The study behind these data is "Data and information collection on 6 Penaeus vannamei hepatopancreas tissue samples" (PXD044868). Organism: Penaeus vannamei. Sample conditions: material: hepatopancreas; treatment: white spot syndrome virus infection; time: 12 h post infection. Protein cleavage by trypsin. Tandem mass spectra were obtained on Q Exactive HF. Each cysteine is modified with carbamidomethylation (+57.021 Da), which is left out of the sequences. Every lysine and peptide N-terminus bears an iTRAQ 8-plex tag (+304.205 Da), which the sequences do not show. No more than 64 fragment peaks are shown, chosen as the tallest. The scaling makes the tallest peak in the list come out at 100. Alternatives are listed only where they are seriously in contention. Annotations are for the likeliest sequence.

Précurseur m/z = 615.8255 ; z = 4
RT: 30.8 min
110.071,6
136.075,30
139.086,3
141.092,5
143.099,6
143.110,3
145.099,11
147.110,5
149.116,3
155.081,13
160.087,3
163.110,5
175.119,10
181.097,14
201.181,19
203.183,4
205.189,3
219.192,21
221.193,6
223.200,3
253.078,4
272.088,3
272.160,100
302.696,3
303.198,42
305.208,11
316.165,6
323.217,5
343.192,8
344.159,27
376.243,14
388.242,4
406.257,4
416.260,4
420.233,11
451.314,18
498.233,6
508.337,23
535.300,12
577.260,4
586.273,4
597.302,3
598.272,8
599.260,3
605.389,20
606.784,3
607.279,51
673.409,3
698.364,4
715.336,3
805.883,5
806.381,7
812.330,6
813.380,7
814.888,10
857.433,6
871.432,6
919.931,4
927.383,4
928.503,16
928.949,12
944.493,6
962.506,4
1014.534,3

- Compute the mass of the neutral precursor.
  First m/z − 1.00728, then × 4: 2459.273 Da.

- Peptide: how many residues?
  It has 16 residues.

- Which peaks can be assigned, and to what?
  y1 at 451.314, y2 at 508.337, y3 at 605.389, y3^2 at 303.198, b1 at 406.257, b2 at 535.300, b3 at 698.364, b4 at 813.380, b11^2 at 814.888, b12^2 at 871.432, b11-H2O^2 at 805.883, b11-NH3^2 at 806.381, b13-NH3^2 at 919.931, Imm-Y at 136.075

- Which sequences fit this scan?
  * TEYDNTIDRESLNPGK (confident)

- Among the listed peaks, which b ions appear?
  b1, b2, b3, b4, b11 and b12.

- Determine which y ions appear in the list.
  y1, y2 and y3.

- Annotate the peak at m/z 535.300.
  Identity of m/z 535.300: b2 - the first 2 residues (TE), charge 1+.